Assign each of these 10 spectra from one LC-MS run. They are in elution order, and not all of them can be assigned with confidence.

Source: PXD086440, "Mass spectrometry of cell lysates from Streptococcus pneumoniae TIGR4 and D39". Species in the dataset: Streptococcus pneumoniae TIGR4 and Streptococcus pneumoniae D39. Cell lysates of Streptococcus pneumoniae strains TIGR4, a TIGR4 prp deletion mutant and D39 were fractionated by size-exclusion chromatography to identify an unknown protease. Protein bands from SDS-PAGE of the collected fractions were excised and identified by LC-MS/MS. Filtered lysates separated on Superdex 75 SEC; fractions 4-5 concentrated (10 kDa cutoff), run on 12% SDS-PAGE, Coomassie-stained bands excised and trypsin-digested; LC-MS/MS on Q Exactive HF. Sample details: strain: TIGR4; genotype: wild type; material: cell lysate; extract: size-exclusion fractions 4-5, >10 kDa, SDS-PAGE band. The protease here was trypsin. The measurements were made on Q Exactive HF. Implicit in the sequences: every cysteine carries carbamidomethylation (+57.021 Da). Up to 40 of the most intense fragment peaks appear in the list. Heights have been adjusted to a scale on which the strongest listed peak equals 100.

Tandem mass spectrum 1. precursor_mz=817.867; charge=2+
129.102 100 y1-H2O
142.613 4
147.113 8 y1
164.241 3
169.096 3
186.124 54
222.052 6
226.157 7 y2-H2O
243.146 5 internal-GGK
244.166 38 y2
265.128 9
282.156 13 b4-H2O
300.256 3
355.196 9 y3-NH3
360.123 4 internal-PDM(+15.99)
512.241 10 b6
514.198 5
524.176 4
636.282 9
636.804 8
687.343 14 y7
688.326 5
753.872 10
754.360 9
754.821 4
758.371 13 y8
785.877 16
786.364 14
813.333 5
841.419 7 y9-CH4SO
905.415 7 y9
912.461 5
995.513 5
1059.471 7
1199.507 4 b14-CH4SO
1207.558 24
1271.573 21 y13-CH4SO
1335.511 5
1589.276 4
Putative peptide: GGGKPDM(+15.99)AM(+15.99)AGGSNQPK
Match probability: 90%
Modifications: oxidation on M7 and oxidation on M9
Chemical formula: C64H107N21O25S2
Explained intensity: 54%
Bond coverage: 6 of 16
Residues the ladder does not order: G1-D6, M7-A8, G11-Q15

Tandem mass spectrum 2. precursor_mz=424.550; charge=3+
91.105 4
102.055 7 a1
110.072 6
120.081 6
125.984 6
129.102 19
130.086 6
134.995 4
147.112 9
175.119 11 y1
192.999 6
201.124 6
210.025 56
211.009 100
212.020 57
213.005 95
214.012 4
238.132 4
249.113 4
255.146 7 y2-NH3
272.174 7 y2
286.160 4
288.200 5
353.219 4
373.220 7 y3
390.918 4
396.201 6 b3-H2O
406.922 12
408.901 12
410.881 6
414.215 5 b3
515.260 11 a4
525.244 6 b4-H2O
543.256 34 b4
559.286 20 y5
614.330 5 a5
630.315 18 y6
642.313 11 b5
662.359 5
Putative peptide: ERQEVAGETPR
Match probability: 99%
Modifications: none
Chemical formula: C51H86N18O20
Explained intensity: 26%
Bond coverage: 7 of 10
Residues the ladder does not order: E1-Q3, G7-E8

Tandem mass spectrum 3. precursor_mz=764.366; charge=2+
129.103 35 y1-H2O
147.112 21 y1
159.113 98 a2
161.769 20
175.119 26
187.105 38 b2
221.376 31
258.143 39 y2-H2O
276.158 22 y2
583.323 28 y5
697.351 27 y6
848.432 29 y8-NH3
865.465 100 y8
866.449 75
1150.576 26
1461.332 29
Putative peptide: SVQSNM(+15.99)PANGHLEK
Match probability: 90%
Modifications: oxidation on M6
Chemical formula: C62H102N20O23S
Explained intensity: 68%
Bond coverage: 6 of 13
Residues the ladder does not order: S1-V2, Q3-M6, P7-A8, G10-L12

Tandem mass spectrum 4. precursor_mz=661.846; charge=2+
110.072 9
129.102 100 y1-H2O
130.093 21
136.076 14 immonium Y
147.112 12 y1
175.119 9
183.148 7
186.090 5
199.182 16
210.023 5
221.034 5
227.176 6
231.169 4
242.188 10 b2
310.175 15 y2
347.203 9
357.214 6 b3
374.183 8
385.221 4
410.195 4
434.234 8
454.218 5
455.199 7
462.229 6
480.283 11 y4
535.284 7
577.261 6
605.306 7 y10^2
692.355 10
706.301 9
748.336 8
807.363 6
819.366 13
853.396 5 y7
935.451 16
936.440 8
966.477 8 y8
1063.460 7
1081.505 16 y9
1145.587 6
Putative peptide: LKDLDEEGLYK
Match probability: 99%
Modifications: none
Chemical formula: C59H95N13O21
Explained intensity: 46%
Bond coverage: 7 of 10
Residues the ladder does not order: D5-E7, G8-L9

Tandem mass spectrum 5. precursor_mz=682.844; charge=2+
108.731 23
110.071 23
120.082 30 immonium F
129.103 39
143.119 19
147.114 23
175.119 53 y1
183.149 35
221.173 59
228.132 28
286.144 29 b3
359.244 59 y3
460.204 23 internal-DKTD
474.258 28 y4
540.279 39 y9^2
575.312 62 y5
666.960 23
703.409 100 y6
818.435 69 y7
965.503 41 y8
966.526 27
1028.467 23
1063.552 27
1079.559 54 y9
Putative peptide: DGINFDKTDIAR
Match probability: 99%
Modifications: none
Chemical formula: C58H93N17O21
Explained intensity: 63%
Bond coverage: 8 of 11
Residues the ladder does not order: D1-I3, I10-A11

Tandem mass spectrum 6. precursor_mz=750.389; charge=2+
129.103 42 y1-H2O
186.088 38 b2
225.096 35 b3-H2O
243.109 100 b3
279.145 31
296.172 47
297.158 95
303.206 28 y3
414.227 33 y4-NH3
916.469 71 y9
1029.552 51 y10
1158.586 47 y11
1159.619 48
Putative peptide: ANGVEIDDAAIQGVK
Match probability: 90%
Modifications: none
Chemical formula: C63H106N18O24
Explained intensity: 67%
Bond coverage: 6 of 14
Residues the ladder does not order: A1-N2, D7-Q12, G13-K15

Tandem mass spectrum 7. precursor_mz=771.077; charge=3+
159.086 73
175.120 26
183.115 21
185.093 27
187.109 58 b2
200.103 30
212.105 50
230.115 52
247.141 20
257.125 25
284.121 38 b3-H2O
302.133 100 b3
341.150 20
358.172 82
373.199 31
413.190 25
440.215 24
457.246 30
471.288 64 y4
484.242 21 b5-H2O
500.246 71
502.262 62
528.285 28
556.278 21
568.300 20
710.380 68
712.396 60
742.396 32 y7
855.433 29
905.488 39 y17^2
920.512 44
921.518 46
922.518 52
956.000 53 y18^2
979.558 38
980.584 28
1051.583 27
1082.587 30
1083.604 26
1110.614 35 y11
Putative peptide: VSDVTTLEEARPAISPSSPNIK
Match probability: 60%
Lower-ranked matches: VSDVTTLEEARPAISPSSPNLK (30%)

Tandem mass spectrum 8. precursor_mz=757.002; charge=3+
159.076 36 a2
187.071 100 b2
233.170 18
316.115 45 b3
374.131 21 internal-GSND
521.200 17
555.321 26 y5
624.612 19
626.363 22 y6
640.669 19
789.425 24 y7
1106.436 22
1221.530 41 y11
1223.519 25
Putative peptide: GEELFGSNDVDDSDYASAHIK
Match probability: 90%
Modifications: none
Chemical formula: C96H141N25O39
Explained intensity: 72%
Bond coverage: 6 of 20
Residues the ladder does not order: G1-E2, L4-V10, D11-D14, S17-K21

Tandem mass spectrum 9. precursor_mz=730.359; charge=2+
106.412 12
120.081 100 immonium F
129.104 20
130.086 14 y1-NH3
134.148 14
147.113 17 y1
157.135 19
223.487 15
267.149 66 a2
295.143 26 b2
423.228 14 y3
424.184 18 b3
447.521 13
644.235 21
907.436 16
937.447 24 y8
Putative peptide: FFEVGDVKDFEK
Match probability: 90%
Modifications: none
Chemical formula: C69H98N14O21
Explained intensity: 68%
Bond coverage: 5 of 11
Residues the ladder does not order: G5-D9, F10-E11

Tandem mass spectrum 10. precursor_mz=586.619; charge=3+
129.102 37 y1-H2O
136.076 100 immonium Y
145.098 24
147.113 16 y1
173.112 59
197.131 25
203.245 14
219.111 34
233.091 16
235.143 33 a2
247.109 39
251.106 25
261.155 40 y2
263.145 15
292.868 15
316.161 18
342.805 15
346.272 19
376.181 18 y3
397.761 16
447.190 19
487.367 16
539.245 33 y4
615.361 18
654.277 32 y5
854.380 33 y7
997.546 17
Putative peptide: VYMNSPVLSIDYDNK
Match probability: 90%
Modifications: none
Chemical formula: C78H120N18O26S
Explained intensity: 46%
Bond coverage: 6 of 14
Residues the ladder does not order: V1-L8, S9-I10